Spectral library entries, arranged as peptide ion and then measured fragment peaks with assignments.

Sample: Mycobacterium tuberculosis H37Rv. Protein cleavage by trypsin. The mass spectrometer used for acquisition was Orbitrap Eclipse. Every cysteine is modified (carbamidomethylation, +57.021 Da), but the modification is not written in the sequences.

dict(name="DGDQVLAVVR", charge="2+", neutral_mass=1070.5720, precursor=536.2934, Mz=[966.523, 958.538, 957.548, 899.527, 887.490, 886.468, 860.495, 859.488, 841.480, 830.474, 816.460, 789.458, 788.448, 784.506, 771.438, 767.478, 744.427, 718.412, 717.395, 660.369, 656.447, 613.388, 612.384, 602.359, 557.379, 557.302, 515.212, 489.279, 479.277, 478.776, 470.274, 470.191, 452.180, 444.294, 421.243, 416.143, 415.038, 398.132, 383.751, 373.257, 330.192, 305.110, 299.062, 288.083, 281.052, 274.188, 272.172, 270.073, 256.166, 244.093, 240.135, 211.144, 198.087, 185.128, 183.149, 181.664, 175.119, 173.056, 169.097, 157.133, 145.061, 143.118, 141.102, 120.081], I=[42, 90, 83, 41, 166, 88, 211, 60, 130, 43, 84, 126, 62, 149, 52, 91, 52, 107, 205, 46, 514, 68, 55, 62, 999, 99, 86, 50, 321, 60, 124, 48, 46, 446, 85, 171, 64, 63, 97, 154, 91, 104, 70, 161, 98, 87, 50, 54, 87, 101, 52, 55, 45, 128, 69, 44, 165, 87, 54, 158, 47, 43, 43, 88], annotation=["", "", "", "y8", "", "", "", "", "", "", "", "", "", "y7", "", "y7-17", "", "", "", "", "y6", "", "", "", "y5", "", "b5", "", "", "y9^2", "", "", "", "y4", "", "b4", "", "b4-18", "", "y3", "", "", "", "b3", "", "y2", "", "b3-18", "", "DQ internal", "", "", "", "LA internal", "", "", "y1", "b2", "", "LA-28 internal", "a2", "", "", ""])
Chance of being right: 99%

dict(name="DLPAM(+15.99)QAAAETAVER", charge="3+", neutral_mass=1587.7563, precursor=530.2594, Mz=[876.426, 859.418, 846.429, 775.392, 763.342, 761.419, 746.315, 733.421, 704.358, 662.335, 635.283, 634.352, 575.311, 564.243, 521.742, 521.262, 515.224, 513.303, 512.339, 512.235, 474.266, 444.194, 432.259, 420.221, 410.205, 403.232, 400.222, 399.260, 381.251, 371.217, 356.222, 354.086, 338.152, 330.192, 324.141, 311.135, 304.188, 304.159, 299.169, 298.213, 287.135, 286.176, 283.140, 269.124, 258.145, 258.116, 245.150, 244.133, 243.134, 233.149, 227.175, 201.123, 199.180, 186.087, 181.662, 175.118, 173.129, 173.092, 169.060, 158.092, 155.081, 145.097, 129.102, 129.066], I=[563, 91, 95, 149, 578, 115, 95, 651, 135, 119, 528, 641, 295, 212, 139, 494, 120, 302, 308, 85, 124, 87, 106, 182, 127, 124, 88, 262, 131, 124, 120, 117, 107, 243, 125, 169, 188, 140, 94, 326, 452, 360, 106, 213, 88, 85, 167, 146, 134, 245, 659, 349, 807, 365, 249, 999, 107, 362, 169, 123, 96, 125, 115, 87], annotation=["", "", "y8", "y7", "", "", "", "", "y6", "", "", "", "y5", "", "", "", "", "", "", "", "y4", "", "", "", "", "y3", "", "", "", "", "", "", "", "", "", "", "", "y2", "", "", "y2-17", "", "", "", "", "", "", "", "", "", "", "a2", "", "", "", "y1", "", "", "", "y1-17", "", "", "", ""])
Chance of being right: 99%

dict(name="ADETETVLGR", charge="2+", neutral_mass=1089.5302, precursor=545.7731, Mz=[963.456, 944.539, 922.475, 904.477, 891.401, 886.462, 873.505, 863.394, 862.396, 832.423, 810.413, 782.416, 775.428, 761.381, 747.377, 735.351, 733.417, 717.418, 674.385, 656.375, 616.367, 603.277, 589.321, 585.302, 571.311, 528.278, 510.268, 501.243, 488.249, 472.776, 444.295, 442.257, 437.259, 399.151, 347.211, 345.226, 341.680, 330.192, 316.115, 293.155, 288.203, 281.114, 276.135, 245.077, 232.141, 231.098, 219.113, 215.140, 213.087, 201.123, 199.181, 197.128, 191.118, 187.072, 185.092, 175.119, 159.076, 147.113, 141.102, 141.066, 130.086, 129.102, 127.087, 120.081], I=[102, 124, 196, 340, 112, 118, 367, 379, 123, 283, 606, 168, 999, 159, 96, 86, 86, 209, 730, 115, 174, 124, 100, 245, 106, 123, 103, 223, 366, 431, 288, 126, 266, 91, 99, 408, 120, 410, 110, 145, 128, 152, 152, 125, 349, 117, 169, 145, 124, 102, 336, 92, 325, 368, 92, 198, 206, 201, 94, 236, 108, 207, 93, 914], annotation=["", "", "", "y8", "", "y8-18", "", "", "", "", "", "", "y7", "", "", "", "", "", "y6", "y6-18", "", "", "", "", "", "", "", "", "", "", "y4", "", "", "b4-18", "", "y3", "", "", "b3", "", "", "", "", "", "y2", "", "", "", "", "", "", "", "", "b2", "", "y1", "a2", "", "", "", "", "", "", ""])
Chance of being right: 99%